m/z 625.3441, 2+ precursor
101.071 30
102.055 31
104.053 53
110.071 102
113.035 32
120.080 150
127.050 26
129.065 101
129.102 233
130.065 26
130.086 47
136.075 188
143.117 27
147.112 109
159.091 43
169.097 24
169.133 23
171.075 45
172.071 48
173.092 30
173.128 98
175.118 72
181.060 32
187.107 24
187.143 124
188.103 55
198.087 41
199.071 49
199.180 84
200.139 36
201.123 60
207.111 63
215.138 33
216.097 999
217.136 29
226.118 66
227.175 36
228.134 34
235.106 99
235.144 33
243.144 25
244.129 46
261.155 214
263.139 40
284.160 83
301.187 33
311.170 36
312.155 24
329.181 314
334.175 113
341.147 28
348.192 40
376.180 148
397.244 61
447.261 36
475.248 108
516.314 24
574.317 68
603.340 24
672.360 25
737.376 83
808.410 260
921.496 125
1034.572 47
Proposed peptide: TNLIAYVVDNK
How sure: 99%
Modified residues: none; Chemical formula: C56H92N14O18; Mass error: +1.8 ppm; Bond coverage: 9 of 10; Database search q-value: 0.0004; Measured neutral mass: 1248.674 Da
Annotation: b2 = 216.10, b3 = 329.18, y7 = 808.41, y1-H2O = 129.10, y2 = 261.16, imm. Y = 136.08, y3 = 376.18, y8 = 921.50, int(AYV) = 334.18, y1 = 147.11, y4 = 475.25, int(AY) = 235.11, int(LI-CO) = 199.18, y6 = 737.38, y5 = 574.32, int(AY-CO) = 207.11, a2 = 188.10, b2-NH3 = 199.07, y9 = 1034.57, y1-NH3 = 130.09, y2-NH3 = 244.13, b2-H2O = 198.09, int(IAY) = 348.19, int(YV) = 263.14, b3-H2O = 311.17, int(LI) = 227.18, int(IAYV) = 447.26, int(NL-CO) = 200.14, int(NL) = 228.13, a3 = 301.19, int(YV-CO) = 235.14, y2-H2O = 243.14, b3-NH3 = 312.16

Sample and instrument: Protein cleavage by trypsin. Spectra from Q Exactive. Note that fragments of known charge are reported as if singly charged.